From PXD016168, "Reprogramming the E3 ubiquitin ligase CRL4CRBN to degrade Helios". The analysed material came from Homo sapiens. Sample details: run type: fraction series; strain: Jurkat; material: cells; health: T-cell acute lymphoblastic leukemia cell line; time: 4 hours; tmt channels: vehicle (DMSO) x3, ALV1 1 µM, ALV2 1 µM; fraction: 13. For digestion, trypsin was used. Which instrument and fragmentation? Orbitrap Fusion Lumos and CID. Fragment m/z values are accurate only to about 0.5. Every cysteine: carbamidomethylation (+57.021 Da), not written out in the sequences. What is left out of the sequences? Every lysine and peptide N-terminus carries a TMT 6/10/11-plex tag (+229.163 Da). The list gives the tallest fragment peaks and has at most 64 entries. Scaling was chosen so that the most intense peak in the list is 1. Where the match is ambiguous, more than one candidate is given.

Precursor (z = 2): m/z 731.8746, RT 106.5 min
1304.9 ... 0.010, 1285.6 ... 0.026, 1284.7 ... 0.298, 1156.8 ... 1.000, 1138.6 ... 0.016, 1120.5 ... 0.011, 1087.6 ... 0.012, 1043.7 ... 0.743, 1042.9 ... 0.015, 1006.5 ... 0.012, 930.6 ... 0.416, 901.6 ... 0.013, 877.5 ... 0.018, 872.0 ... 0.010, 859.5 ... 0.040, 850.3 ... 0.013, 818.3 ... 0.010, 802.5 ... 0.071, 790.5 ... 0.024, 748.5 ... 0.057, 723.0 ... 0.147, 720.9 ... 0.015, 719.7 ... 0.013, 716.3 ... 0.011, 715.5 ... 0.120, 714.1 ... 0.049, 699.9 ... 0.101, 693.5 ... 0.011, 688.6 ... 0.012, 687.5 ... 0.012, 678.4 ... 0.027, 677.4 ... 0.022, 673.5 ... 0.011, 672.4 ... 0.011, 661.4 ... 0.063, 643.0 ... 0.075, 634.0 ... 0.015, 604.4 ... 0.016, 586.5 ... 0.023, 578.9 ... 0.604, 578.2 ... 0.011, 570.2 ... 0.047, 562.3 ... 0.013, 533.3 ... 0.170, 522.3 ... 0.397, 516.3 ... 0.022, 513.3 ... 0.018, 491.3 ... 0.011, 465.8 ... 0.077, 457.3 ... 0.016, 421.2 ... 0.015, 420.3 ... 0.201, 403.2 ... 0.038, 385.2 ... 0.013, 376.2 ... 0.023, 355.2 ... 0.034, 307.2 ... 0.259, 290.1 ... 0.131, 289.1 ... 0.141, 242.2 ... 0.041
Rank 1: LNEESGALLQC
Match confidence: firm, 99%
Matched intensity: 66% | Backbone bonds with an ion: 8 of 10 | From protein: Protein transport protein Sec24C (SEC24C, P53992) | Location: 799-809 | Protein's organism: Homo sapiens
Annotation: 307.2 is y2+ +QC; 420.3 is y3+ +L; 533.3 is y4+ +L; 661.4 is y6+ +GA; 748.5 is y7+ +S; 586.5 is b3+ +LNE; 715.5 is b4+ +E; 802.5 is b5+ +S; 859.5 is b6+ +G; 930.6 is b7+ +A; 1043.7 is b8+ +L; 1156.8 is b9+ +L; 1284.7 is b10+ +Q; 289.1 is y2-H2O+; 403.2 is y3-NH3+; 516.3 is y4-NH3+; 723.0 is precursor-H2O++; 421.2 is y3+ isotope; 716.3 is b4+ isotope; 1285.6 is b10+ isotope